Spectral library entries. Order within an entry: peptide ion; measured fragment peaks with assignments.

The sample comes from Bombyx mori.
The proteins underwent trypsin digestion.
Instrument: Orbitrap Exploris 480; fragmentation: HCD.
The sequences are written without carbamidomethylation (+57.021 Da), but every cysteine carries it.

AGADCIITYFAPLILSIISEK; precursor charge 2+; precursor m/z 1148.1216
159.092 20
175.119 23
211.146 27 internal PL
263.142 16
274.122 25 internal CI
276.068 16 internal DC
315.130 40 b4
324.230 21 internal PLI
332.159 16
363.192 19 y3
389.148 18 internal DCI
437.315 16 internal PLIL
475.162 41 b5
476.276 25 y4
497.234 30
543.225 20
560.251 35 a6
588.247 55 b6
589.360 17 y5
620.316 16
676.391 37 y6
682.376 15
694.317 15
701.328 18 b7
784.369 18 b8-H2O
789.479 35 y7
902.559 16 y8
947.445 17 b9-H2O
1084.639 16
1112.705 100 y10
1130.632 44
1183.740 60 y11
1330.806 77 y12
1375.672 37 b13-H2O
1376.658 28
1396.245 52
1493.873 51 y13
1494.856 40
1594.912 78 y14
1708.010 48 y15
Probability: 0.99

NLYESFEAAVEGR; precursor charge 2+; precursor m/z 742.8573
155.118 12
175.119 22 y1
183.114 15
183.149 17
185.093 17
199.145 18
200.140 100 a2
201.087 16 internal EA
227.140 11
228.135 36 b2
232.141 18 y2
242.151 15 internal AAV
260.197 20
293.114 12 internal YE
314.172 18
361.185 10 y3
371.193 51 internal EAAV
373.281 19
391.199 27 b3
456.283 29
484.278 54
487.169 13
502.326 10
531.290 15 y5
569.368 11
573.365 12
597.364 11
602.327 28 y6
731.370 28 y7
751.409 10
808.399 11
878.439 25 y8
965.472 66 y9
978.539 30
1039.485 10
1076.501 10 y10-H2O
1091.629 12
1094.515 60 y10
1188.677 62
1257.579 75 y11
Probability: 0.99

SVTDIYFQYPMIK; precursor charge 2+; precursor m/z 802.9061
158.069 10
159.113 100 a2
169.134 35
175.121 21
183.150 22
185.165 10
187.108 66 b2
197.129 45
211.145 12
217.082 19 internal TD
229.099 16 internal PM
235.121 10
260.197 19 y2
268.166 98
305.196 12
330.168 13 internal TDI
339.241 20
342.186 12 internal PMI
353.723 15
365.220 10
367.235 21
385.171 13 b4-H2O
403.184 30 b4
439.199 15 internal YFQ
472.327 17
488.291 94 y4
506.300 17
651.358 24 y5
706.438 69
732.451 10
779.418 11 y6
819.518 13
890.563 13
926.484 37 y7
1041.623 19
1089.546 51 y8
1110.647 14
1202.631 10 y9
1237.746 32
1418.703 11 y11
Probability: 0.99

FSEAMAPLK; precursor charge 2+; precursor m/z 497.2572
104.053 3 imm M
110.071 6
120.081 100 imm F
128.107 2
129.102 13 y1-H2O
130.087 7 y1-NH3
136.076 9
147.113 17 y1
159.092 2
162.092 8
169.098 2 internal AP
175.120 3
183.150 7 internal PL-CO
185.165 4
189.085 2
199.072 2
201.124 5
207.113 23 a2
211.144 6 internal PL
217.102 6
235.108 7 b2
260.197 4 y2
262.153 3
288.119 5 internal SEA
314.115 3 internal EAM-H2O
332.127 3 internal EAM
339.242 2 y3-H2O
346.142 3 b3-H2O
357.251 41 y3
372.227 5
428.288 13 y4
559.330 6 y5
582.362 3
613.297 7
630.366 11 y6
701.329 3
741.398 2 y7-H2O
759.409 12 y7
760.422 2
846.441 16 y8
Probability: 0.99